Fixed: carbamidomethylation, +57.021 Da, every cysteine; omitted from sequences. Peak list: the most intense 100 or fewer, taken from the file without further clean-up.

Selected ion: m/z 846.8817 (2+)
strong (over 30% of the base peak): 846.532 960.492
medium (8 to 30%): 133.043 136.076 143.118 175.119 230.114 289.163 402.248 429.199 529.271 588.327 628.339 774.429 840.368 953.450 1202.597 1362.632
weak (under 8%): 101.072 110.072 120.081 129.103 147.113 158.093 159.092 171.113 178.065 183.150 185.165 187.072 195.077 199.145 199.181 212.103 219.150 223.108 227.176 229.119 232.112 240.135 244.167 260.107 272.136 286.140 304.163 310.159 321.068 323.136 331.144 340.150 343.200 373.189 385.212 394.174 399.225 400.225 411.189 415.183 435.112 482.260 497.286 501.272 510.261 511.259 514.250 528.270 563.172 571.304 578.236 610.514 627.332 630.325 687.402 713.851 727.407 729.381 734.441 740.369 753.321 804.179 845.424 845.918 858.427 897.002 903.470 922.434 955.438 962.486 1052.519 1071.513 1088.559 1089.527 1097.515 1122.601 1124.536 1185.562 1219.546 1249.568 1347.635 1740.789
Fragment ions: y(1) 175.12 | y(2) 289.16 | y(3) 402.25 | y(4) 588.33 | y(5) 687.40 | y(6) 774.43 | y(7) 903.47 | y(8) 960.49 | y(9) 1088.56 | y(10) 1202.60 | y(11) 1362.63 | b(2) 171.11 | b(3) 331.14 | y(1)-NH3 158.09 | y(2)-NH3 272.14 | y(4)-NH3 571.30 | y(10)-NH3 1185.56 | y(12)-NH3++ 753.32 | a(2) 143.12 | int SVW 373.19 | int CCN 435.11 | int CCNQ 563.17 | immonium Q 101.07 | immonium C(cam) 133.04 | immonium W 159.09
Putative peptide: GICCNQGESVWLNR
Reliability: 0.99
Modifications: only the fixed ones
Elemental formula: C69H109N23O23S2
Calculated mass: 1691.7508 Da
Species: Trypanosoma brucei
Observed mass: 1691.749 Da
Order not fixed by the main ion series: G1-I2

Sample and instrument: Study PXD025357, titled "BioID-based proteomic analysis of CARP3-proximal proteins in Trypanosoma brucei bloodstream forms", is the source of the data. Taxon: Trypanosoma brucei. The sample: material: cells; time: bloodstream form. The digesting enzyme was trypsin. The instrument in this experiment was Q Exactive. Fragment m/z values are singly charged equivalents where a charge could be assigned, and as recorded otherwise.